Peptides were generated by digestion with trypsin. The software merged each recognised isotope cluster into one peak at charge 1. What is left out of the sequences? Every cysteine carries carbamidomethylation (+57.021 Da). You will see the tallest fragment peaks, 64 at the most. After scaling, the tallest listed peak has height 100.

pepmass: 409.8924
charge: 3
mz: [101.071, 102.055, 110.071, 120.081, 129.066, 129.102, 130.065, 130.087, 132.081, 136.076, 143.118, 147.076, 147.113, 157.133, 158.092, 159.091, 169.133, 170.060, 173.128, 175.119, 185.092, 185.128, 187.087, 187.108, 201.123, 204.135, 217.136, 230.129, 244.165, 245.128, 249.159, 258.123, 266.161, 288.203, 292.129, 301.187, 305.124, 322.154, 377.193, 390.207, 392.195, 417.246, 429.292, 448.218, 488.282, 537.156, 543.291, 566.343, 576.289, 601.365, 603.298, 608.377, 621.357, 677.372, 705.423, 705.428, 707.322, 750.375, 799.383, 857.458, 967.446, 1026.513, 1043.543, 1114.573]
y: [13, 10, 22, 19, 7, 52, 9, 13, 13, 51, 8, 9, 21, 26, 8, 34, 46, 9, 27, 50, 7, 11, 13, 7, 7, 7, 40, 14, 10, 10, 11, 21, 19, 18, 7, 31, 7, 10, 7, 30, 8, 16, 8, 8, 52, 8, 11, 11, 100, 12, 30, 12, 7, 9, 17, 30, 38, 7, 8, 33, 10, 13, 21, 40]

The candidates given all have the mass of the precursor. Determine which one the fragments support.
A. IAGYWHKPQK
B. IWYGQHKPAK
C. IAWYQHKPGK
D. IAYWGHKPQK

C, that is, IAWYQHKPGK.

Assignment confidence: 99%
Marked peaks: 101.07 = Q immonium, 110.07 = H immonium, 129.10 = y1-H2O, 130.09 = y1-NH3, 136.08 = Y immonium, 147.11 = y1, 157.13 = a2, 159.09 = W immonium, 185.13 = b2, 187.11 = y2-NH3, 204.14 = y2, 301.19 = y3, 566.34 = y5, 677.37 = y6-NH3, 799.38 = b6, 857.46 = y7, 1026.51 = y8-NH3, 1043.54 = y8, 1114.57 = y9